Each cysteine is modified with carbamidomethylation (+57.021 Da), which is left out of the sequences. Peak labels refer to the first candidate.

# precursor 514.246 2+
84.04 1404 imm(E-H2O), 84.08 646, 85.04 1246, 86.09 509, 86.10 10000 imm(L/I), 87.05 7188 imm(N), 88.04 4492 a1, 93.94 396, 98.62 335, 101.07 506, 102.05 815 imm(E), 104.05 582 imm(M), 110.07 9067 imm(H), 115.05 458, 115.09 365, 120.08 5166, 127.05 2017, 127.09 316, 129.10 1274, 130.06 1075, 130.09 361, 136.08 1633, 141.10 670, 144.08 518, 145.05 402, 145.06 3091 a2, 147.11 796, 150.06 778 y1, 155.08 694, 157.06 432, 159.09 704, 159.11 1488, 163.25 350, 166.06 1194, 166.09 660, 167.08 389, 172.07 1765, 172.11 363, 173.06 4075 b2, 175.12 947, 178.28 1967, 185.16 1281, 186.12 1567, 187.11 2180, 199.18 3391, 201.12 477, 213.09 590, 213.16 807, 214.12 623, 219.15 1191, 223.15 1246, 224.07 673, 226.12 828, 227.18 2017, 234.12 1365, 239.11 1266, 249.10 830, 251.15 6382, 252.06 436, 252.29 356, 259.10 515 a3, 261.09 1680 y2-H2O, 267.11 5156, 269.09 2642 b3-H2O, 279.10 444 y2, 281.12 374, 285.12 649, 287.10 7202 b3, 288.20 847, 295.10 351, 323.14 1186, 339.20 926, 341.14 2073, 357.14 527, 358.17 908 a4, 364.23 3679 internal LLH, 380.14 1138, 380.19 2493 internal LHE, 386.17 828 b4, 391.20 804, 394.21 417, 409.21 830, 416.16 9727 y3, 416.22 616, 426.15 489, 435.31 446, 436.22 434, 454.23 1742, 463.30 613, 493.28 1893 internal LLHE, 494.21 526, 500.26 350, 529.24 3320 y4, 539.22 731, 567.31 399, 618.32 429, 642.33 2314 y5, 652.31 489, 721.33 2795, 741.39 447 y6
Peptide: DGNVLLHEM
Confidence: confident
Mods: none
Formula: C43H70N12O15S
Theoretical neutral mass: 1026.4804 Da
Intensity explained: 49%
Cleavages seen: 7 of 8
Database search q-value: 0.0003
Neutral mass: 1026.477 Da
Termini: one end was not made by the enzyme
Order taken from the database: D1-G2

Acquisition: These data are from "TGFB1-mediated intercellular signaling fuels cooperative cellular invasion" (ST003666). Source organism: Homo sapiens. The sample: material: conditioned medium; strain: follower subpopulation. Digestion enzyme: trypsin. Instrument: Thermo Orbitrap Fusion Lumos Tribrid (fragmentation by HCD).